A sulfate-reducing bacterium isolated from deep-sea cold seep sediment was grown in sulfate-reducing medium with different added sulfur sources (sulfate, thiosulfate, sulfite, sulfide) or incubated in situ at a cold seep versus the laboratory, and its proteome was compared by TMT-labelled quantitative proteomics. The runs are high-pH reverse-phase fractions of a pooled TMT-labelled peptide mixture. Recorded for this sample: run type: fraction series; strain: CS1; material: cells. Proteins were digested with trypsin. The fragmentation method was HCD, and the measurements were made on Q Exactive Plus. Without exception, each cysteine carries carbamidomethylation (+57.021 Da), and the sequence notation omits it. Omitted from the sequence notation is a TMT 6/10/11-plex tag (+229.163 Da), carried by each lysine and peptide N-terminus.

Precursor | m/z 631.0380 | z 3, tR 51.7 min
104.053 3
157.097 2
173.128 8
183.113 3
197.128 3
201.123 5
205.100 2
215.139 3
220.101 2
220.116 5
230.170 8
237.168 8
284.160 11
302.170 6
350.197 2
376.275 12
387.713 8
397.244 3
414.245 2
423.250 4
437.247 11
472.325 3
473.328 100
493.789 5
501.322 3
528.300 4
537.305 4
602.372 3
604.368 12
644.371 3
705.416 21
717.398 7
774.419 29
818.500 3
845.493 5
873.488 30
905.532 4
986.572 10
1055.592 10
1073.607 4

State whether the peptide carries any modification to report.
No reportable modification.

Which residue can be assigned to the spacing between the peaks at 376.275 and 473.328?
The interval measures 97.053 and matches proline (P), residue mass 97.053.

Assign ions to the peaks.
376.275 = y_1, 473.328 = y_2, 237.168 = y_2^2, 604.368 = y_3, 705.416 = y_4, 818.500 = y_5, 905.532 = y_6, 501.322 = b_3, 602.372 = b_4, 717.398 = b_5, 774.419 = b_6, 873.488 = b_7, 986.572 = b_8, 1073.607 = b_9, 1055.592 = b_9-H2O, 845.493 = a_7, 157.097 = internal GV, 173.128 = internal SL-CO, 183.113 = internal SL-H2O, 197.128 = internal LT-H2O, 201.123 = internal SL, 215.139 = internal LT, 284.160 = internal SLT-H2O, 302.170 = internal SLT, 104.053 = immonium M, 230.170 = whole tag

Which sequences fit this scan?
ASLTDGVLSITMPK (0.99)

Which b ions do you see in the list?
b3, b4, b5, b6, b7, b8 and b9.

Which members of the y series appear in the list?
y1, y2, y3, y4, y5 and y6.

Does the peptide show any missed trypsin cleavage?
There are none.

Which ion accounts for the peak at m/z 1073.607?
m/z 1073.607 is due to b_9, that is, the first 9 residues (ASLTDGVLS), charge 1+.